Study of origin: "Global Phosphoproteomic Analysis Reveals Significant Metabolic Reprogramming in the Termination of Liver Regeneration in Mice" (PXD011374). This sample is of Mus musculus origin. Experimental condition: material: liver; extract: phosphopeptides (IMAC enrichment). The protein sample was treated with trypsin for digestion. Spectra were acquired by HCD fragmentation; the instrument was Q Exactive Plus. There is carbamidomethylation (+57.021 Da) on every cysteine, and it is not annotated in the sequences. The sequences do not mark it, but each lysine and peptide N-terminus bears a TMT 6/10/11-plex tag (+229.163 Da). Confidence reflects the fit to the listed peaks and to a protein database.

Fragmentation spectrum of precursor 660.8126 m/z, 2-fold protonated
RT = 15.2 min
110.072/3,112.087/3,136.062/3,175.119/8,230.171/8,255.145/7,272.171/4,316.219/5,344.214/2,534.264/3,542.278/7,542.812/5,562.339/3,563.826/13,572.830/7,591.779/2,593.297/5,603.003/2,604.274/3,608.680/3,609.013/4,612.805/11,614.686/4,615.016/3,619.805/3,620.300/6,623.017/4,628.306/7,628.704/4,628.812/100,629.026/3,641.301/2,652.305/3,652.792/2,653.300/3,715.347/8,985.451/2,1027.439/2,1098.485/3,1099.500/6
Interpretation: NM(ox)DQGGGGSPR [0.90]
Elemental formula: C48[13C]4H86N17[15N]O20S | Monoisotopic mass: 1319.6091 Da | Bonds covered: 4 of 10 | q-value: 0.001 | From protein: Ubiquitin carboxyl-terminal hydrolase 24 (Usp24, B1AY13) | Organism: Mus musculus | Observed mass: 1319.611 Da | Residues the ladder does not order: M2-D3, Q4-S9
Peak identities: 112.087 -> immonium R-NH3, 175.119 -> y1, 230.171 -> intact tag, 255.145 -> y2-NH3, 272.171 -> y2, 316.219 -> a1, 344.214 -> b1, 542.278 -> b3-CH4SO, 628.812 -> precursor-CH4SO++, 652.305 -> precursor-NH3++, 715.347 -> y8, 985.451 -> b9-CH4SO